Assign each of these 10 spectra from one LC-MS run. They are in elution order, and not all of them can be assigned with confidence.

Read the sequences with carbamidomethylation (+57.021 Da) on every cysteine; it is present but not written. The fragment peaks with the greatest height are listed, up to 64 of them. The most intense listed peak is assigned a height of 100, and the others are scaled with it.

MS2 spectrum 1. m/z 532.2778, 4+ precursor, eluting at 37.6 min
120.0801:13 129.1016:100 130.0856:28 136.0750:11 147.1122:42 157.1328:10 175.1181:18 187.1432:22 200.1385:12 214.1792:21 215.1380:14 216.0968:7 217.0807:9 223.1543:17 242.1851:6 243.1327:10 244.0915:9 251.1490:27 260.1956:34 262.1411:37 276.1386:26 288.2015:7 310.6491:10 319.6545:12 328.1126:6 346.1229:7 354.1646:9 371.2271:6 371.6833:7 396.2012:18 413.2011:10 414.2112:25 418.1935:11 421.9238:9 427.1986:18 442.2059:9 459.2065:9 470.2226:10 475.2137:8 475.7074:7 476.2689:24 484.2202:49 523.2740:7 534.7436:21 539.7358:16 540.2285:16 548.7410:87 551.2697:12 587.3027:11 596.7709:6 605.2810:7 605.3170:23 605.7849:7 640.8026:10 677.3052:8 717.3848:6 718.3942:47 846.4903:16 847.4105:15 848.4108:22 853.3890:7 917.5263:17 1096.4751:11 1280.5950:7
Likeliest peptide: HLYHSSQNELAKLESELK [99%]
Modifications: none; Matched intensity: 78%; Protein's organism: Homo sapiens; Measured neutral mass: 2125.082 Da
Peaks accounted for:
mz,ion
129.1016,y1-H2O
130.0856,y1-NH3
136.0750,immonium Y
147.1122,y1
200.1385,int. AK
215.1380,int. EL-CO
216.0968,int. SQ
217.0807,int. ES
223.1543,a2
242.1851,y2-H2O
243.1327,int. EL
244.0915,int. NE
251.1490,b2
260.1956,y2
276.1386,b4++
310.6491,b5-H2O++
319.6545,b5++
328.1126,int. ESE-H2O
346.1229,int. ESE
354.1646,b6-H2O++
371.2271,y3-H2O
396.2012,b3-H2O
414.2112,b3
418.1935,b7-H2O++
427.1986,b7++
459.2065,int. LESE
475.2137,b8-H2O++
475.7074,b8-NH3++
476.2689,y4
484.2202,b8++
523.2740,a4
539.7358,b9-H2O++
540.2285,b9-NH3++
548.7410,b9++
551.2697,b4
587.3027,y5-H2O
596.7709,b10-NH3++
605.2810,b10++
605.3170,y5
605.7849,b10++ isotope
640.8026,b11++
718.3942,y6
846.4903,y7
853.3890,b7
917.5263,y8
1096.4751,b9
1280.5950,b11

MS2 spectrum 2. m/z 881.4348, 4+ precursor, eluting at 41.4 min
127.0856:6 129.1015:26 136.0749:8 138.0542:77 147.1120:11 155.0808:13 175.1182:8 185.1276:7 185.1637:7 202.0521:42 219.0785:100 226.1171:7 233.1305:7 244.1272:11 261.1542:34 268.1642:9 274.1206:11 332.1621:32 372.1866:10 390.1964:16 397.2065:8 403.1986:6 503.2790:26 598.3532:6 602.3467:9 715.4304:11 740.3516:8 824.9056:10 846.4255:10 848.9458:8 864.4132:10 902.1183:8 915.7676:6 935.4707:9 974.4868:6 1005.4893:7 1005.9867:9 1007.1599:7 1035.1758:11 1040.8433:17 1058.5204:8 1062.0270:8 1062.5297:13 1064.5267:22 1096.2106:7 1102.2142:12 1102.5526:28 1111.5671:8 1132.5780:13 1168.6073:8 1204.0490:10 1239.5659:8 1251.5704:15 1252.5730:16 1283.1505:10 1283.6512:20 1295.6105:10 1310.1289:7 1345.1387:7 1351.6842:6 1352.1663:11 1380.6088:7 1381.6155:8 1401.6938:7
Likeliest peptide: AM(+15.99)IATSETHTELVIKEADRGDSGTYDLVLENK [90%]
Modifications: oxidation on M2; Matched intensity: 55%; Protein's organism: Homo sapiens; Measured neutral mass: 3521.710 Da
Peaks accounted for:
mz,ion
129.1015,y1-H2O
136.0749,immonium Y
147.1120,y1
155.0808,b2-CH4SO
185.1276,int. IA
219.0785,b2
244.1272,y2-NH3
261.1542,y2
268.1642,b3-CH4SO
332.1621,b3
372.1866,y3-H2O
390.1964,y3
403.1986,b4
503.2790,y4
602.3467,y5
715.4304,y6
1005.4893,y18++
1005.9867,y18++ isotope
1007.1599,y27+++
1040.8433,y28+++
1062.0270,y19++
1062.5297,y19++ isotope
1064.5267,y29+++
1102.2142,y30+++
1102.5526,y20-H2O++
1111.5671,y20++
1283.1505,y23++
1283.6512,y23++ isotope
1351.6842,y24++

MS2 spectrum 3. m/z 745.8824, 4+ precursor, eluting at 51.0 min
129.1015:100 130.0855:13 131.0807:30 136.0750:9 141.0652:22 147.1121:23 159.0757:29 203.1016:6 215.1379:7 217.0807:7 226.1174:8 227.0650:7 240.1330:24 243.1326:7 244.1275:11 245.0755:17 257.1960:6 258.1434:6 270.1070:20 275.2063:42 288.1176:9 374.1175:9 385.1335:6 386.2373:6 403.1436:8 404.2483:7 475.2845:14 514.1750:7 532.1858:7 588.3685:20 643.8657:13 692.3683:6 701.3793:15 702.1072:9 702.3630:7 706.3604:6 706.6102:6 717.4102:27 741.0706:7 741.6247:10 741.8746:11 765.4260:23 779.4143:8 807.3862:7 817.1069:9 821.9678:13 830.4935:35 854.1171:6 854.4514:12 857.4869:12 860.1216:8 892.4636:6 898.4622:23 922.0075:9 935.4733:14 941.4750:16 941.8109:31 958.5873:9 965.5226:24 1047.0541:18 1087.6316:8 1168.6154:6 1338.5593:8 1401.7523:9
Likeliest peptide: GTEDELDKYSEALKDAQEKLELAEKK [99%]
Modifications: none; Matched intensity: 92%; Measured neutral mass: 2979.500 Da
Peaks accounted for:
mz,ion
129.1015,y1-H2O
130.0855,y1-NH3
131.0807,a2
136.0750,immonium Y
141.0652,b2-H2O
147.1121,y1
159.0757,b2
215.1379,int. EL-CO
217.0807,int. SE
227.0650,int. ED-H2O
240.1330,int. EK-H2O
243.1326,int. EL
244.1275,int. DK
245.0755,int. ED
257.1960,y2-H2O
258.1434,int. EK
270.1070,b3-H2O
275.2063,y2
288.1176,b3
374.1175,int. EDE
385.1335,b4-H2O
386.2373,y3-H2O
403.1436,b4
404.2483,y3
475.2845,y4
514.1750,b5-H2O
532.1858,b5
588.3685,y5
643.8657,y11++
692.3683,y12-H2O++
701.3793,y12++
706.3604,y24++++
706.6102,y24++++ isotope
717.4102,y6
741.0706,y19+++
741.6247,p-NH3++++
741.8746,p-NH3++++ isotope
765.4260,y13++
779.4143,y20+++
817.1069,y21+++
821.9678,y14++
830.4935,y7
857.4869,y15++
860.1216,y22+++
898.4622,y23+++
922.0075,y16++
941.4750,y24+++
941.8109,y24+++ isotope
958.5873,y8
965.5226,y17++
1047.0541,y18++
1087.6316,y9
1168.6154,y20++
1338.5593,b12
1401.7523,y12

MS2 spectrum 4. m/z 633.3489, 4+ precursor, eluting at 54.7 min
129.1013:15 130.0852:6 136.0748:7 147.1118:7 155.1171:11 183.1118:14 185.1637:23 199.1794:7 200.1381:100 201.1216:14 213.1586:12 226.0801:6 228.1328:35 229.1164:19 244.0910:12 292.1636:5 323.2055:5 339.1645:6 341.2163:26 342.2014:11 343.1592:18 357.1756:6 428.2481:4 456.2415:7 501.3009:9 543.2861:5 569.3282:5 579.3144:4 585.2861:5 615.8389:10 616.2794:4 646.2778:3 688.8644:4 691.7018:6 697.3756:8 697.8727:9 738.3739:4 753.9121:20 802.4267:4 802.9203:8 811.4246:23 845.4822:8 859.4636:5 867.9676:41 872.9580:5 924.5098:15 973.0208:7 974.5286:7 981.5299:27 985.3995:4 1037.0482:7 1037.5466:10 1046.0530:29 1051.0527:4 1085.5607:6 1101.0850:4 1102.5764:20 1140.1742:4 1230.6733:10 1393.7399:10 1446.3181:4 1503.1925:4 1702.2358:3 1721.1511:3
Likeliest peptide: NLLVENIIDIYKQESTRPEKK [99%]
Modifications: none; Matched intensity: 86%; Protein's organism: Homo sapiens; Measured neutral mass: 2529.366 Da
Peaks accounted for:
mz,ion
129.1013,y1-H2O
130.0852,y1-NH3
136.0748,immonium Y
147.1118,y1
185.1637,int. LV-CO
200.1381,a2
201.1216,int. VE-CO
213.1586,int. LV
226.0801,int. EN-H2O
228.1328,b2
229.1164,int. VE
244.0910,int. EN
292.1636,int. YK
323.2055,b3-H2O
339.1645,int. ENI-H2O
341.2163,b3
342.2014,int. LVE
343.1592,int. VEN
357.1756,int. ENI
456.2415,int. LVEN
501.3009,y4
569.3282,b5
615.8389,y10++
688.8644,y11-NH3++
697.3756,y11++
697.8727,y11++ isotope
753.9121,y12++
802.4267,y13-H2O++
802.9203,y13-NH3++
811.4246,y13++
845.4822,y7
867.9676,y14++
924.5098,y15++
973.0208,y16-NH3++
974.5286,y8
981.5299,y16++
1037.0482,y17-H2O++
1037.5466,y17-NH3++
1046.0530,y17++
1085.5607,y9-NH3
1102.5764,y9
1230.6733,y10
1393.7399,y11

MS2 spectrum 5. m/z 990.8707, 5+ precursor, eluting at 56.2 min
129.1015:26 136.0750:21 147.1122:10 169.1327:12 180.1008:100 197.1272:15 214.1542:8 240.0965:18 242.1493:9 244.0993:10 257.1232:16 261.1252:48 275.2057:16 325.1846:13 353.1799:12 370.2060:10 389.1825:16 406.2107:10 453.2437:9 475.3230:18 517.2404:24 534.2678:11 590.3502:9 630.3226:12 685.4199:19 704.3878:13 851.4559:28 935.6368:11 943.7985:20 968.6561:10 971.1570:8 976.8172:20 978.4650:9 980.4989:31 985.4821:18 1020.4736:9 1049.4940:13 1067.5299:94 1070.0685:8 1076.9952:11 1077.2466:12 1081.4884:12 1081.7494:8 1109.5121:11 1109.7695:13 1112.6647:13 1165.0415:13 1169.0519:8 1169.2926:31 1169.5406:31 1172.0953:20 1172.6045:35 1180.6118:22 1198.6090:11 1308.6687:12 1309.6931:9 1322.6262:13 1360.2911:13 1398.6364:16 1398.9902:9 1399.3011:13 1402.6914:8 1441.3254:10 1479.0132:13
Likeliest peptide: LM(+15.99)QQLQDLEECREELDTDEYEETKKETLEQLSEFNDSLKK [90%]
Modifications: oxidation on M2; Matched intensity: 41%; Protein's organism: Homo sapiens; Measured neutral mass: 4949.317 Da
Peaks accounted for:
mz,ion
129.1015,y1-H2O
136.0750,immonium Y
147.1122,y1
197.1272,b2-CH4SO
261.1252,b2
275.2057,y2
325.1846,b3-CH4SO
370.2060,int. QQL
389.1825,b3
453.2437,b4-CH4SO
475.3230,y4
517.2404,b4
534.2678,y9++
590.3502,y5
630.3226,b5
704.3878,y6
851.4559,y7
980.4989,y8
1067.5299,y9
1180.6118,y10
1198.6090,y20++
1308.6687,y11

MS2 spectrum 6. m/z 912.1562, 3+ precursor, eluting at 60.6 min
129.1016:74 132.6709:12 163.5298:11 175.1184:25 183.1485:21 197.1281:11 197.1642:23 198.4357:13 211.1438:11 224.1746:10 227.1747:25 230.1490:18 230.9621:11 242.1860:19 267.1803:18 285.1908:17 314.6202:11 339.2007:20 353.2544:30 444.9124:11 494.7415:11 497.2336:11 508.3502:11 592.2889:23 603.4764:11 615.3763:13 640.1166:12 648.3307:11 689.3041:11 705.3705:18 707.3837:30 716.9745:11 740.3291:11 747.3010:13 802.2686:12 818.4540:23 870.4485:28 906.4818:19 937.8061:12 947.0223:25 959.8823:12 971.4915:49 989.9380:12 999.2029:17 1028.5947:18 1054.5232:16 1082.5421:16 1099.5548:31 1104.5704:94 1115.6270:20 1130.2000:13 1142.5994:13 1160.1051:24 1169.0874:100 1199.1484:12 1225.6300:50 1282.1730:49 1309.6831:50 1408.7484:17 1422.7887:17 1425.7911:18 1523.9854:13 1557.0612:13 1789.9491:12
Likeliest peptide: (+43.01)-KLLEGEESRINLPIQTYSALNFR [99%]
Modifications: carbamylation on the N-terminus; Matched intensity: 55%; Protein's organism: Homo sapiens; Measured neutral mass: 2733.447 Da
Peaks accounted for:
mz,ion
175.1184,y1
183.1485,int. LP-CO
211.1438,int. LP
227.1747,int. LL
267.1803,b2-H2O
285.1908,b2
339.2007,int. PIQ
648.3307,b11-NH3++
707.3837,y6
818.4540,b14++
870.4485,y7
906.4818,p-NH3+++
947.0223,y16++
971.4915,y8
1082.5421,y9-NH3
1099.5548,y9
1104.5704,y19++
1160.1051,y20-H2O++
1169.0874,y20++
1225.6300,y21++
1282.1730,y22++
1309.6831,y11
1408.7484,b12-NH3
1422.7887,y12

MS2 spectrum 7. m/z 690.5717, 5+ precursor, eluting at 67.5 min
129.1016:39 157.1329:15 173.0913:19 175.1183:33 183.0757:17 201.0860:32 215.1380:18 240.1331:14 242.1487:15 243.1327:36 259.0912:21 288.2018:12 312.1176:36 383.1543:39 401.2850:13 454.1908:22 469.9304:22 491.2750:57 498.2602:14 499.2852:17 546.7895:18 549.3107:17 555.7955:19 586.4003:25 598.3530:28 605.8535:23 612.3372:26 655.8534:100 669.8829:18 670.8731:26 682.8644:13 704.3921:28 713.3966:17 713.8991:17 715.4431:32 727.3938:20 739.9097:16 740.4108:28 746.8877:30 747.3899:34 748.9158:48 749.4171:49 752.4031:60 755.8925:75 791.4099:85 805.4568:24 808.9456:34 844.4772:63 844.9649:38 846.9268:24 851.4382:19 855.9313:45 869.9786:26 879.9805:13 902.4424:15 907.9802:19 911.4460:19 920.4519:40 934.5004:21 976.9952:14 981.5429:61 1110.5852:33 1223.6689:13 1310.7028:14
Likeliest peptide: KQLEVEKLELQSALEEAEASLEHEEGKILR [99%]
Modifications: none; Matched intensity: 78%; Protein's organism: Homo sapiens; Measured neutral mass: 3447.822 Da
Peaks accounted for:
mz,ion
173.0913,int. EA-CO
175.1183,y1
183.0757,int. EA-H2O
201.0860,int. EA
215.1380,int. LE-CO
240.1331,b2-NH3
242.1487,int. QL
243.1327,int. LE
259.0912,int. EE
288.2018,y2
401.2850,y3
491.2750,y8++
499.2852,b4
546.7895,y9-H2O++
549.3107,b9++
555.7955,y9++
586.4003,y5
598.3530,b5
605.8535,b10++
612.3372,y10++
655.8534,y11++
669.8829,b11++
682.8644,y12-NH3++
704.3921,b12-H2O++
713.3966,b12++
713.8991,b12++ isotope
715.4431,y6
727.3938,b6
739.9097,b13-H2O++
740.4108,b13-H2O++ isotope
746.8877,y13-H2O++
747.3899,y13-H2O++ isotope
748.9158,b13++
749.4171,b13++ isotope
755.8925,y13++
791.4099,y14++
805.4568,b14++
844.4772,y7
846.9268,y15-H2O++
855.9313,y15++
869.9786,b15++
911.4460,y16-H2O++
920.4519,y16++
934.5004,b16++
976.9952,y17++
981.5429,y8
1110.5852,y9
1223.6689,y10
1310.7028,y11

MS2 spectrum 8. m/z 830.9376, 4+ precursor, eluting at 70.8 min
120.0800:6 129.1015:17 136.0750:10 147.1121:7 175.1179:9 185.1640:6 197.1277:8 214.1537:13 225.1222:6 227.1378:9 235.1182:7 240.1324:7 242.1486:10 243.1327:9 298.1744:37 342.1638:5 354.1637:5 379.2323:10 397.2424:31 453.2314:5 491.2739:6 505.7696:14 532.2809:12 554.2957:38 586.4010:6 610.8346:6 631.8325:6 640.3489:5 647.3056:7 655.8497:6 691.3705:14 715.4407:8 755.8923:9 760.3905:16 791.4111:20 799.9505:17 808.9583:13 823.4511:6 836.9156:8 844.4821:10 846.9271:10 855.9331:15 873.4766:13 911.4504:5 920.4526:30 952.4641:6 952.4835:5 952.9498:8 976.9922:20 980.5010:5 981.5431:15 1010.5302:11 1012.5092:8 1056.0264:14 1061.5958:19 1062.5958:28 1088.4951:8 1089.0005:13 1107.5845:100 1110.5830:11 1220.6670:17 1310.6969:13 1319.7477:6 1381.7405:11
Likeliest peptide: QLEVEKLELQSALEEAEASLEHEEGKILR [99%]
Modifications: none; Matched intensity: 35%; Protein's organism: Homo sapiens; Measured neutral mass: 3319.721 Da
Peaks accounted for:
mz,ion
175.1179,y1
214.1537,a2
225.1222,b2-NH3
242.1486,b2
354.1637,b3-NH3
453.2314,b4-NH3
491.2739,y8++
586.4010,y5
640.3489,b11-H2O++
655.8497,y11++
691.3705,y12++
715.4407,y6
755.8923,y13++
791.4111,y14++
823.4511,b7-NH3
844.4821,y7
846.9271,y15-H2O++
855.9331,y15++
911.4504,y16-H2O++
920.4526,y16++
952.4835,b8-NH3
976.9922,y17++
981.5431,y8
1012.5092,y18++
1056.0264,y19++
1110.5830,y9
1310.6969,y11
1381.7405,y12

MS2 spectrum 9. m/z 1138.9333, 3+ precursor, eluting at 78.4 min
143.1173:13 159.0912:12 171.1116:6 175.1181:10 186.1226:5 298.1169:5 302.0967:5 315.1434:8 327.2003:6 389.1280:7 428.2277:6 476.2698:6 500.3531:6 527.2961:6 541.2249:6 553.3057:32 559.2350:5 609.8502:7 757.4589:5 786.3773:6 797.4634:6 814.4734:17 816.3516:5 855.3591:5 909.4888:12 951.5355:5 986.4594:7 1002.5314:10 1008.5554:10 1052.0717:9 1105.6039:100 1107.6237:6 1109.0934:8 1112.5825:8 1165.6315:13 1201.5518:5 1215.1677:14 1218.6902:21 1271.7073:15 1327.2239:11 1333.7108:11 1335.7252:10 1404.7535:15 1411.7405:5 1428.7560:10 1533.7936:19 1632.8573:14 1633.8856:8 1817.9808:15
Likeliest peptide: GLSDGEWQLVLNVWGKVEADIPGHGQEVLIR [99%]
Modifications: none; Matched intensity: 90%; Protein's organism: Homo sapiens; Measured neutral mass: 3413.778 Da
Peaks accounted for:
mz,ion
143.1173,a2
159.0912,immonium W
171.1116,b2
175.1181,y1
186.1226,int. GK
302.0967,int. DGE
315.1434,int. WQ
327.2003,int. VLN
389.1280,int. SDGE
428.2277,int. WQL
476.2698,y8++
500.3531,y4
527.2961,int. WQLV
541.2249,b6-H2O
553.3057,y10++
559.2350,b6
609.8502,y11++
757.4589,y6
814.4734,y7
855.3591,b8-H2O
909.4888,y17++
951.5355,y8
986.4594,b9
1002.5314,y18++
1008.5554,y9
1052.0717,y19++
1105.6039,y10
1109.0934,y20++
1165.6315,y21++
1215.1677,y22++
1218.6902,y11
1271.7073,y23++
1327.2239,y24-NH3++
1333.7108,y12
1335.7252,y24++
1404.7535,y13
1428.7560,y25++
1533.7936,y14
1632.8573,y15
1817.9808,y17

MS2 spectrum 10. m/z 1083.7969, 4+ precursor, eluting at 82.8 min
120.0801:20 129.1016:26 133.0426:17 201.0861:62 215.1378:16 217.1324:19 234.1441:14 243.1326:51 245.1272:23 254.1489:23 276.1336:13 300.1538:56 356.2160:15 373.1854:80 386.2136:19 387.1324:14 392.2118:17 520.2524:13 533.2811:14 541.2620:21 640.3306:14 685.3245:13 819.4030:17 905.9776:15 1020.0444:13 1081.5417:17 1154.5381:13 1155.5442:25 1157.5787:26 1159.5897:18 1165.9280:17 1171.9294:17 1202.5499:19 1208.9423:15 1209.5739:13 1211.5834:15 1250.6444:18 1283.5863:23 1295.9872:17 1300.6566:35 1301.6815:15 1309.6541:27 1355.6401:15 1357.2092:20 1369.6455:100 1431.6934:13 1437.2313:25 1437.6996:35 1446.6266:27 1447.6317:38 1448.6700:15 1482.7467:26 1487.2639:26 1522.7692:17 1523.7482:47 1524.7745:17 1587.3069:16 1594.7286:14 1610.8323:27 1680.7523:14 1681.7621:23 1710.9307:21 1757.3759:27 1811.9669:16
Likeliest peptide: EAVFPFQPGSVAEVCITFDQANLTVKLPDGYEFKFPNR isolated at M+1 [80%]; or EAVFPFQPGSVAEVCITFDQAN(+0.98)LTVKLPDGYEFKFPNR [10%]
Protein's organism: Homo sapiens; Measured neutral mass: 4331.158 Da (M+1 peak)
Peaks accounted for for the first candidate:
mz,ion
120.0801,immonium F
133.0426,immonium C(cam)
201.0861,b2
300.1538,b3
373.1854,int. PFQ
386.2136,y3
520.2524,int. FPFQ
533.2811,y4
541.2620,int. PGSVAE
685.3245,y11++
819.4030,b7
905.9776,y15++
1157.5787,y9
1159.5897,b11
1300.6566,y22++
1357.2092,y23++
1369.6455,y11
1437.2313,y24++
1482.7467,y12
1610.8323,y13

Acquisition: The biological source of the sample is Homo sapiens. Experimental condition: clinical group: histologically normal; time: fetal; material: heart; extract: basic reversed-phase peptide fractionation; method: basic reversed-phase fractionation, LTQ Orbitrap Elite; fraction: 18. enzyme=trypsin. Ion dissociation was performed by HCD.